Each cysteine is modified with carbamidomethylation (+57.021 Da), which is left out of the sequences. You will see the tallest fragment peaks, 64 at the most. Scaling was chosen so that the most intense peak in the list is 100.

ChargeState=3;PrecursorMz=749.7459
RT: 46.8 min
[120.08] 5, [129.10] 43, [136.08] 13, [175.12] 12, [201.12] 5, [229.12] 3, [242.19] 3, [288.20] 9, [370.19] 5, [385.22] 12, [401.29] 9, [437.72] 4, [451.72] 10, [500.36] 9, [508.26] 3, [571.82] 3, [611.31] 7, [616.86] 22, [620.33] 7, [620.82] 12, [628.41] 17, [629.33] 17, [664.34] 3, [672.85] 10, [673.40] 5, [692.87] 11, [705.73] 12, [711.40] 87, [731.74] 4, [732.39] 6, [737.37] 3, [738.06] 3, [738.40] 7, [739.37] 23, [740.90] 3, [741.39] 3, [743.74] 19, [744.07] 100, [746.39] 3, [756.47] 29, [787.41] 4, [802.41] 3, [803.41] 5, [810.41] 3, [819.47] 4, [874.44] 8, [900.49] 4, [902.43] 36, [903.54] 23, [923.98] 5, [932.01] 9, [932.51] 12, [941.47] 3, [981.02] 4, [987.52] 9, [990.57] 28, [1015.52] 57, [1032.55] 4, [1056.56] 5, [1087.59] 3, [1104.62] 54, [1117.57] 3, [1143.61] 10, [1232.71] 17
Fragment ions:
- 175.12: y1
- 288.20: y2
- 401.29: y3
- 500.36: y4
- 628.41: y5
- 756.47: y6
- 903.54: y7
- 990.57: y8
- 1104.62: y9
- 1232.71: y10
- 616.86: y10 2+
- 673.40: y11 2+
- 932.01: y15 2+
- 711.40: y17 3+
- 229.12: b2
- 385.22: b3
- 611.31: b5
- 739.37: b6
- 370.19: b6 2+
- 902.43: b7
- 451.72: b7 2+
- 1015.52: b8
- 508.26: b8 2+
- 1143.61: b9
- 629.33: b10 2+
- 672.85: b11 2+
- 746.39: b12 2+
- 810.41: b13 2+
- 874.44: b14 2+
- 923.98: b15 2+
- 1087.59: y9-NH3
- 620.33: b10-H2O 2+
- 620.82: b10-NH3 2+
- 664.34: b11-NH3 2+
- 737.37: b12-H2O 2+
- 201.12: a2
- 987.52: a8
- 743.74: parent-H2O 3+
- 744.07: parent-NH3 3+
- 242.19: int IK
- 120.08: immonium F
- 136.08: immonium Y
- 932.51: y15 2+ isotope
Peptide: DLRPEQYIKNSFQQVILR (prob. 0.99)
Mods: none | Monoisotopic mass: 2246.2172 Da | Error: -0.6 ppm | Matched intensity: 84% | Bond coverage: 16 of 17 | Observed mass: 2246.216 Da

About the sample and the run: Conditions of this sample: run type: standard. For these spectra the fragmentation method was HCD. Sample: chemically synthesised peptides.